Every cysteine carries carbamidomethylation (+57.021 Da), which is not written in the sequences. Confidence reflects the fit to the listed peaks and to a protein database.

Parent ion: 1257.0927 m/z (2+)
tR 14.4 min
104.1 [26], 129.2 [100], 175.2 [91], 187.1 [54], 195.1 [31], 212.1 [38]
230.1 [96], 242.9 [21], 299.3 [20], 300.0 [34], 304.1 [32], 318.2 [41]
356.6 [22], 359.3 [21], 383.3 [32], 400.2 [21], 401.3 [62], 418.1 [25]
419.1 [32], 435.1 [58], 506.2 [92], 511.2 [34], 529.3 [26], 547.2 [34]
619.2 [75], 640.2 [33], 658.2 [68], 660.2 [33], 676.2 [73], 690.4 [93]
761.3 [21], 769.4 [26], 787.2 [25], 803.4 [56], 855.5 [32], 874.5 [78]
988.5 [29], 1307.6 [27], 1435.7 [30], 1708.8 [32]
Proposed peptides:
#1 EGMTKEECLQFTANALALAMER: confident
Modified residues: only the fixed ones
Fragment annotation: 175.2 y1, 304.1 y2, 435.1 y3, 506.2 y4, 619.2 y5, 690.4 y6, 803.4 y7, 874.5 y8, 988.5 y9, 1307.6 y12, 1435.7 y13, 1708.8 y15, 187.1 b2, 318.2 b3, 419.1 b4, 547.2 b5, 676.2 b6, 418.1 y3-NH3, 300.0 b3-H2O, 529.3 b5-H2O, 658.2 b6-H2O, 787.2 b7-H2O, 104.1 immonium M

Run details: Peptides were generated by digestion with trypsin. Tandem mass spectra were obtained on Orbitrap Fusion Lumos. Fragments were measured at unit resolution, so match them within 0.5 m/z.